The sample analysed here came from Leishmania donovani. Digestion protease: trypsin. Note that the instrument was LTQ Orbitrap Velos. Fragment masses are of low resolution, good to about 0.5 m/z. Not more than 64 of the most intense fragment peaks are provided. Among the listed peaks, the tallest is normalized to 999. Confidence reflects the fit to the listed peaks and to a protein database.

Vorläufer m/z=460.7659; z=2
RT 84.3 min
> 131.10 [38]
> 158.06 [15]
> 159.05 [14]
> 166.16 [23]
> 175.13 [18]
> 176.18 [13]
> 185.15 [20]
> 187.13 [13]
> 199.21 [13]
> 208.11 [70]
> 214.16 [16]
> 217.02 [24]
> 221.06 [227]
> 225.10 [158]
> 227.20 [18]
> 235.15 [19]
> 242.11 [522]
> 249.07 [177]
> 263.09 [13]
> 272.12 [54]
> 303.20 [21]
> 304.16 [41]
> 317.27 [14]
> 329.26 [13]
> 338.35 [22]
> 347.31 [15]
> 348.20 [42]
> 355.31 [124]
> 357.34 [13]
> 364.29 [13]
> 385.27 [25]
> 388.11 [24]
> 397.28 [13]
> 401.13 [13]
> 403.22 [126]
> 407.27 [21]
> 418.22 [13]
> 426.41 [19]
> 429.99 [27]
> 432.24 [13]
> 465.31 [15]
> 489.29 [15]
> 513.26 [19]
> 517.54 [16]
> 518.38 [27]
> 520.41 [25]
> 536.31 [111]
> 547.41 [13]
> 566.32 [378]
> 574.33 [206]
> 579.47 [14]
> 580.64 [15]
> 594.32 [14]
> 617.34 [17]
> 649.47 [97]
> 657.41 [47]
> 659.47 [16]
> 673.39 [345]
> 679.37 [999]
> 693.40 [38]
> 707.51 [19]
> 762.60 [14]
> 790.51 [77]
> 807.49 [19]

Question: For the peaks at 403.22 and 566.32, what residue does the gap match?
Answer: The separation is 163.10, consistent with tyrosine (Y) at residue mass 163.06.

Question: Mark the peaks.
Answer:
304.16,y2 +ER
403.22,y3 +V
566.32,y4 +Y
679.37,y5 +L
242.11,b2 +LQ
355.31,b3 +L
518.38,b4 +Y
385.27,y3-H2O
790.51,y6-NH3
225.10,b2-NH3
338.35,b3-NH3

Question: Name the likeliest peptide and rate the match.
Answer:
- LQLYVER | 99%

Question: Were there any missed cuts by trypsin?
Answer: No site was missed.

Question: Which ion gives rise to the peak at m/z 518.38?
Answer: Assignment for m/z 518.38: b4, i.e. the first 4 residues (LQLY), charge 1+.

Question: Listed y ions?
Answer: y2, y3, y4 and y5.

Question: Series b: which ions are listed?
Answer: b2, b3 and b4.